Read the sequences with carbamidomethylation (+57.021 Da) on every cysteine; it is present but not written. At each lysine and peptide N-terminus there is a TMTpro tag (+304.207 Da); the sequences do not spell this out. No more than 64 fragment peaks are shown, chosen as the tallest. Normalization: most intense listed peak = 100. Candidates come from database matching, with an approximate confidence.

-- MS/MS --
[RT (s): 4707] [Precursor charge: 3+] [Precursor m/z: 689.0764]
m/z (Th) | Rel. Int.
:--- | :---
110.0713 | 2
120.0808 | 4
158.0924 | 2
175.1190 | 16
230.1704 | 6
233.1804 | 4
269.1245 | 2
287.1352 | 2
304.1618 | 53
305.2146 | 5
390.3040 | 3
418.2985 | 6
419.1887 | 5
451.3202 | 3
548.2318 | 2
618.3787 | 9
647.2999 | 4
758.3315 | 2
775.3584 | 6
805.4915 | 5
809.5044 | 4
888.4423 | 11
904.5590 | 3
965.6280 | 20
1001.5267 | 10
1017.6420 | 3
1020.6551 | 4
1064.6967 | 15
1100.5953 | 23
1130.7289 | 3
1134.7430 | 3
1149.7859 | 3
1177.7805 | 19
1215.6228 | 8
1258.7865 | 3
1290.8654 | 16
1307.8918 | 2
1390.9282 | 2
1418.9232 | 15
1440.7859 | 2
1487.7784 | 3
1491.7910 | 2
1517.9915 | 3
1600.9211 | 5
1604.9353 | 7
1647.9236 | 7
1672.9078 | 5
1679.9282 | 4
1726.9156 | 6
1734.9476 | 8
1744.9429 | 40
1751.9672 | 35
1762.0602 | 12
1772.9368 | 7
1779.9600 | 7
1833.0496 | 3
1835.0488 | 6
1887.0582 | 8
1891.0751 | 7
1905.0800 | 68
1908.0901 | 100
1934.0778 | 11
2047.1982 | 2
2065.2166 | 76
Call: LKDVLLQVEDER
Estimated confidence: almost certain
Mods: only the fixed ones
Chemical formula: C79[13C]14H159N19[15N]4O28
Calculated mass: 2064.2076 Da
Share of listed intensity explained: 47%
Bonds covered: 11 of 11
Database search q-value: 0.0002
From protein: Myosin-9 (Myh9, Q62812)
Residues: 1845-1856
Taxon: Rattus norvegicus
Neutral mass: 2064.207 Da
Residues whose order the peaks leave open: none
Ion assignments:
mz,ion
175.12,y1 +R
304.16,y2 +E
419.19,y3 +D
548.23,y4 +E
647.30,y5 +V
775.36,y6 +Q
888.44,y7 +L
1001.53,y8 +L
1100.60,y9 +V
1215.62,y10 +D
1647.92,y11 +K
418.30,b1 +L
965.63,b3 +KD
1064.70,b4 +V
1177.78,b5 +L
1290.87,b6 +L
1418.92,b7 +Q
1517.99,b8 +V
1762.06,b10 +ED
158.09,y1-NH3
287.14,y2-NH3
758.33,y6-NH3
390.30,a1
1149.79,a5
1390.93,a7
2065.22,precursor
305.21,whole tag

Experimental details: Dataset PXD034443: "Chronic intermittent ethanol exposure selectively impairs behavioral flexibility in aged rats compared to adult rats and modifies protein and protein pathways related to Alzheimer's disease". The origin of the sample is Rattus norvegicus. Recorded for this sample: material: hippocampus; time: aged (70 weeks old at start); tmt mix: ethanol gavage and water gavage rats; fraction: 7. The enzyme used for digestion was trypsin. Which instrument? Q Exactive HF.